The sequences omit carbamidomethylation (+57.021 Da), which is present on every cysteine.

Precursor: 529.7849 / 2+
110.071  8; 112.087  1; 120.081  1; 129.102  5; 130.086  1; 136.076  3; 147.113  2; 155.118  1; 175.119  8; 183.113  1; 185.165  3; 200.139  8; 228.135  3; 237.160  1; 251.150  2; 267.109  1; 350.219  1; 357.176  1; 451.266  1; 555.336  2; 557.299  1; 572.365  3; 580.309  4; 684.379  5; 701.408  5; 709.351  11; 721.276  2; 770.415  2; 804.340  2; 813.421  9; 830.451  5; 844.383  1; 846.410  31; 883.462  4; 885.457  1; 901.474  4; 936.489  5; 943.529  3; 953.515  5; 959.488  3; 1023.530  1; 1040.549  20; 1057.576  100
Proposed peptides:
  VIHEEYIR (0.99)
Mods: none
Monoisotopic mass: 1057.5556 Da
Error: -0.4 ppm
Share of listed intensity explained: 26%
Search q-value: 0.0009
Measured neutral mass: 1057.555 Da
Peptide ends: one end was not made by the enzyme
Fragment assignments: y6 846.410, y5 709.351, y1 175.119, H immonium 110.071, y4 580.309, y7 959.488, a2 185.165, Y immonium 136.076, R-NH3 immonium 112.087, y3 451.266, b3 350.219

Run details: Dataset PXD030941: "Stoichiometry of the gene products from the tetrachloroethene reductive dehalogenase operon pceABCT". Enzymatic digestion was performed using trypsin. The measurements were made on Orbitrap Exploris 480.